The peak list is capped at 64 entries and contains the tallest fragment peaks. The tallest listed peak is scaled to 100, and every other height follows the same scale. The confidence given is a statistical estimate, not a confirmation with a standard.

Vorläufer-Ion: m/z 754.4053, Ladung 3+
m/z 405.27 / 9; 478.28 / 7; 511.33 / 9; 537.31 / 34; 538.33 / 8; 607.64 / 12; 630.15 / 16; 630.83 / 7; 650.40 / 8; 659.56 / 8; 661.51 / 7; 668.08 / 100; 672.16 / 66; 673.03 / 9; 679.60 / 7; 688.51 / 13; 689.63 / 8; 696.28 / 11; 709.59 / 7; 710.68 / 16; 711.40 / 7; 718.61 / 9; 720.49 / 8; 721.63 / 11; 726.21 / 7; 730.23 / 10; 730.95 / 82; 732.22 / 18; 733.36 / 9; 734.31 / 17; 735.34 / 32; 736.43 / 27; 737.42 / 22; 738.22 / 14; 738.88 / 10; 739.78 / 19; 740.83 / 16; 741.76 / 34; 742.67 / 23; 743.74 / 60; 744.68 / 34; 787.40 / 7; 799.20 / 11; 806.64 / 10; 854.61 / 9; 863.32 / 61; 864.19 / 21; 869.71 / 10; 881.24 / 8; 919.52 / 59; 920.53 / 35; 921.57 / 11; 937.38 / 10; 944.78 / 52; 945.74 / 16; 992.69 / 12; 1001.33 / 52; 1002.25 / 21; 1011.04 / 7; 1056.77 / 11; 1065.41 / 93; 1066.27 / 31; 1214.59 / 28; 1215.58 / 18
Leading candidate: LANSSAWEELLKPTAIYLQN
Confidence: 0.90
PTMs: none | Elemental formula: C103H161N25O32 | Mass error: +8.9 ppm | Share of listed intensity explained: 39% | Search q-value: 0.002 | Protein's organism: Streptococcus agalactiae | Observed mass: 2260.194 Da | Cleavage: one end was not made by the enzyme
Explained peaks: b19^2 (1065.41) | b12^2 (672.16) | b16^2 (863.32) | y8 (919.52) | b18^2 (1001.33) | b17^2 (944.78) | y8 isotope (920.53) | y4 (537.31) | b11 (1214.59) | b11 isotope (1215.58) | y6 (721.63) | b7 (730.23) | b15^2 (806.64) | y4 isotope (538.33) | y5 (650.40) | b13^2 (720.49) | b13-H2O^2 (711.40)

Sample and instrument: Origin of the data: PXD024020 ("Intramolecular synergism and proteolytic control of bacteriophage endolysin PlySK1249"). Species in the dataset: Streptococcus agalactiae FSL S3-026 and Streptococcus dysgalactiae subsp. equisimilis SK1249. Protease used: trypsin. Fragments were measured at unit resolution, so match them within 0.5 m/z.